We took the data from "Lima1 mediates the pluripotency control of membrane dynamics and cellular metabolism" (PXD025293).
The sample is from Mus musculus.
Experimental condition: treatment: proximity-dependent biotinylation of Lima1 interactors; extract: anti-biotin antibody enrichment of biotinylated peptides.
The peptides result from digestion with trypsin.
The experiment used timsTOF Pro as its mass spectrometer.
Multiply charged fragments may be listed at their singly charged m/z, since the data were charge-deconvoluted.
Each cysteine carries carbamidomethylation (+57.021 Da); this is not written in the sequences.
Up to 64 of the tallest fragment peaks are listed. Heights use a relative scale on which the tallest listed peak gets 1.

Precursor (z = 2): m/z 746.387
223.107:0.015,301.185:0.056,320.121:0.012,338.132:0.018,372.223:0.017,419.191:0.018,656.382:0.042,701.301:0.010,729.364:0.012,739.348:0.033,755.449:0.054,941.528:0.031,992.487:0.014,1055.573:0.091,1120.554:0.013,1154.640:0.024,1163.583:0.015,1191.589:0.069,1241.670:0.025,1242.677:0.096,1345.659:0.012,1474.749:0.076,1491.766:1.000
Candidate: AYAMNWVRQAPGK
Estimated confidence: good, 90%
Modified residues: none; Explained intensity: 23%; Cleavages seen: 8 of 12; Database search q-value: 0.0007; Taxon: Mus musculus; Measured neutral mass: 1490.759 Da; Cleavage: one end was not made by the enzyme
Fragment assignments: y3 301.185 | y4 372.223 | y6 656.382 | y7 755.449 | y8 941.528 | b8 992.487 | y9 1055.573 | a10 1163.583 | b10 1191.589 | b12 1345.659